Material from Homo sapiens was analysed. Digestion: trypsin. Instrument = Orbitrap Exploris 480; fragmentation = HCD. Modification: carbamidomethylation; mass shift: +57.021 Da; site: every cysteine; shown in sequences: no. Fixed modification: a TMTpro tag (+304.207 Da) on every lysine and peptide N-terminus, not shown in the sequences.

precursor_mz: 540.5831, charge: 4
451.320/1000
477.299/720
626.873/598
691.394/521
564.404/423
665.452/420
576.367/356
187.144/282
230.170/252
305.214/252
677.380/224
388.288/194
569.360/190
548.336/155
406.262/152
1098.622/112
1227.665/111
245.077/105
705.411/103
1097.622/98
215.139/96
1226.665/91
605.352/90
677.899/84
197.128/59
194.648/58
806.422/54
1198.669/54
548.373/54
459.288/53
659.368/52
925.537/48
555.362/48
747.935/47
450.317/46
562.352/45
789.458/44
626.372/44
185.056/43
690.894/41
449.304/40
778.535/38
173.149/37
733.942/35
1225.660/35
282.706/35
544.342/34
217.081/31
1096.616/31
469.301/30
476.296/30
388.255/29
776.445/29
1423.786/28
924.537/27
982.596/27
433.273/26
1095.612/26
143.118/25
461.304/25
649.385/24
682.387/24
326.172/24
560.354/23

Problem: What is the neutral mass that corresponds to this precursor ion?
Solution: The expression (m/z − 1.00728) × 4 evaluates to 2158.303 Da.

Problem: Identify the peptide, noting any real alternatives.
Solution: TAVEKDEITLK, confident

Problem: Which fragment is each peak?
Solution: int(IT-CO) 187.144; int(IT-H2O) 197.128; int(IT) 215.139; int(DE-CO) 217.081; int(DE) 245.077; y2²⁺ 282.706; whole tag 305.214; b1 406.262; a2 449.304; y1 451.320; b2-H2O 459.288; b2 477.299; int(EK-H2O) 544.342; int(KD) 548.336; a3 548.373; b5-H2O²⁺ 560.354; int(EK) 562.352; y2 564.404; b5²⁺ 569.360; b3 576.367; b6²⁺ 626.873; int(EKD-H2O) 659.368; y3 665.452; int(EKD) 677.380; b7-H2O²⁺ 682.387; b7²⁺ 691.394; b4 705.411; b8²⁺ 747.935; int(VEKD) 776.445; y4 778.535; b9-H2O²⁺ 789.458; int(EKDE) 806.422

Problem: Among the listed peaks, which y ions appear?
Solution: y1, y2, y3 and y4.